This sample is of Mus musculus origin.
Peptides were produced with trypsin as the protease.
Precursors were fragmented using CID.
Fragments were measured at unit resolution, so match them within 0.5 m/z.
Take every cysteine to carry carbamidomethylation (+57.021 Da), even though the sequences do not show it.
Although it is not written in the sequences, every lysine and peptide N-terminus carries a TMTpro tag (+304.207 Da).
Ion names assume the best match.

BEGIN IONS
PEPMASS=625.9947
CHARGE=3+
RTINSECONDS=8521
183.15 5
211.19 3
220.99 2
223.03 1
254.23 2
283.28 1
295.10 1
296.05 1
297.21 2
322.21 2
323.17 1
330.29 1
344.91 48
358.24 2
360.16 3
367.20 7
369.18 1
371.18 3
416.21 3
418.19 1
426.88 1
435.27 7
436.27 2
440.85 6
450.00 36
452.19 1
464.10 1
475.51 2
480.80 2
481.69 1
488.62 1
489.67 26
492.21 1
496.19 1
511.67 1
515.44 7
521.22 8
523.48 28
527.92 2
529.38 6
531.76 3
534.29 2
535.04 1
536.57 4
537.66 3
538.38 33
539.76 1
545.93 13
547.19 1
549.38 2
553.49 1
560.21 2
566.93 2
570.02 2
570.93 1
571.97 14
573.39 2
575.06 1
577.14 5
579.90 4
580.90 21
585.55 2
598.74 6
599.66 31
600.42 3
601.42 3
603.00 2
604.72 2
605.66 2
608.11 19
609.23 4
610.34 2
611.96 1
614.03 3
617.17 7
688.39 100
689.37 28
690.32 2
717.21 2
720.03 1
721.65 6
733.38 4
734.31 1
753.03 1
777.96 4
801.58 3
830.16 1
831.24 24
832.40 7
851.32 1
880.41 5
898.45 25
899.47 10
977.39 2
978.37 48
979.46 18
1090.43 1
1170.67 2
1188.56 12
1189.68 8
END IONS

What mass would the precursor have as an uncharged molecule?
The neutral mass is 1874.962 Da, from (m/z − 1.00728) × 3.

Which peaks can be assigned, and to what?
688.39 y6
344.91 y6 2+
978.37 b5
450.00 y8 2+
538.38 b6 2+
689.37 y6 isotope
523.48 y9 2+
489.67 b5 2+ or b6-H3PO4 2+
898.45 y8
831.24 b4
580.90 y10 2+
979.46 b5 isotope
571.97 y10-H2O 2+
545.93 b7-H3PO4 2+
1188.56 b7
899.47 y8 isotope
1189.68 b7 isotope
521.22 b2-H3PO4
832.40 b4 isotope
435.27 y3
880.41 b5-H3PO4
777.96 b11 2+
733.38 b4-H3PO4
801.58 y7
977.39 b6-H3PO4
322.21 y2
573.39 y5-H2O
436.27 y3 isotope
534.29 y4
734.31 b4-H3PO4 isotope

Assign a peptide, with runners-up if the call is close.
1. S(ph)FPDFPIPGVLFR [very high, 99%]

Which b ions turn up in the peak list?
b4, b5, b6, b7 and b11.

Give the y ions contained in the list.
y2, y3, y4, y6, y7, y8, y9 and y10.